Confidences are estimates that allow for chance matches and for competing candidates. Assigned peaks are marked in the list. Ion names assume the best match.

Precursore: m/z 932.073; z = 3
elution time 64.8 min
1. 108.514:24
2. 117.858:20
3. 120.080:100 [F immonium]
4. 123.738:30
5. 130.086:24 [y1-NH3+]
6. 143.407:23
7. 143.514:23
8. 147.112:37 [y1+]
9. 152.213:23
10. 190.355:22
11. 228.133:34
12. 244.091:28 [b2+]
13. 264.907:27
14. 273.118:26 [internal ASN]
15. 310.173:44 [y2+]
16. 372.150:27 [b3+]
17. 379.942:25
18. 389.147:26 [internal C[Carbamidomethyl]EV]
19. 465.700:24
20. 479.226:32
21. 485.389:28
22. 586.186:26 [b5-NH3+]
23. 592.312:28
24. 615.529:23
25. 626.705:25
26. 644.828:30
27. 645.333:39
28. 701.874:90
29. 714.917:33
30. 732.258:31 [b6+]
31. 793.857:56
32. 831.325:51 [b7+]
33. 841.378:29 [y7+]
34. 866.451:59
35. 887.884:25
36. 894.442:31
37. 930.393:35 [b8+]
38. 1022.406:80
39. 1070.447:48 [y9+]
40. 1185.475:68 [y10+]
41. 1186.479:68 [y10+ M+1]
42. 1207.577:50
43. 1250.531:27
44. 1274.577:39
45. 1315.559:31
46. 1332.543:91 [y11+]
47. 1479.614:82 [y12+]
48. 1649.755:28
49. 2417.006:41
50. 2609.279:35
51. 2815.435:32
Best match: NEQAC[Carbamidomethyl]EVVASNIFFDDNTC[Carbamidomethyl]GNVYK (prob. 0.99)
Explained intensity: 43%
Bond coverage: 12 of 23
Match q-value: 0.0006
Source protein: Cuticle collagen 1-like (LOC116299669, A0A6P8IDG1)
Protein positions: 227-250
Order not fixed by the main ion series: N1-E2, A4-E6, A9-I12, D16-N17, T18-V22

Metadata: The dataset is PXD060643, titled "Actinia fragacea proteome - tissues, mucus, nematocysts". The sample was obtained from Actinia fragacea. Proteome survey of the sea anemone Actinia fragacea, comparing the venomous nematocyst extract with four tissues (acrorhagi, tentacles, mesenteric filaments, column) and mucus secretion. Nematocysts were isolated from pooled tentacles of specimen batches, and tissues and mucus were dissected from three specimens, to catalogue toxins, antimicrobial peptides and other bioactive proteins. Sample conditions: extract: SDT buffer protein extract, trypsin digest. Protease used: trypsin. Run on Q Exactive HF.